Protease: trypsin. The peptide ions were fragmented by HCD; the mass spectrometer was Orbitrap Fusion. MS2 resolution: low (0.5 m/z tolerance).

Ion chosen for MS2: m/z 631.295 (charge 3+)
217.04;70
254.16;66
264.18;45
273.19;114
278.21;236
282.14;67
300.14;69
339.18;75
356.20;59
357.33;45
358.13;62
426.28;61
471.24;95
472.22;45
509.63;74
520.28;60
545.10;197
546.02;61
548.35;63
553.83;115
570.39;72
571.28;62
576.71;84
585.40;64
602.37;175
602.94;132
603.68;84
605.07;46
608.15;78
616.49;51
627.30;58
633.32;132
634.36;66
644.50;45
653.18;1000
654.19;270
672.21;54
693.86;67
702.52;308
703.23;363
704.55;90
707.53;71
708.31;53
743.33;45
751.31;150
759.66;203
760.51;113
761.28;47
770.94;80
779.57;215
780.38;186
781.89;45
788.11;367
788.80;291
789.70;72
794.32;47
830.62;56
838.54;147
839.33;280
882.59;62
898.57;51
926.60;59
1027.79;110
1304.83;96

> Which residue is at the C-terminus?
Lysine, K.

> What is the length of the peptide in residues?
Residue count: 17.

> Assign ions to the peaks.
- y2 +MK, 278.21
- y5 +PEE, 633.32
- y8++ +DRL, 509.63
- y9++ +A, 545.10
- y10++ +D, 602.37
- y11 +T, 1304.83
- y11++, 653.18
- y12++ +V, 702.52
- y13++ +N, 759.66
- y14++ +G, 788.11
- y15++ +T, 838.54
- b2 +ES, 217.04
- b14++, 743.33
- b3-H2O, 300.14
- b5-H2O, 471.24
- b6-H2O, 570.39
- y5 iso1, 634.36

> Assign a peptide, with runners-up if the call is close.
ESTGNVTDADRLPEEMK
Posterior probability: 0.99
Other contenders: none

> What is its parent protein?
Shaggy-related protein kinase gamma (ASK3, P43289), residues 14 to 30.

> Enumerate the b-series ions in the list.
b2 and b14.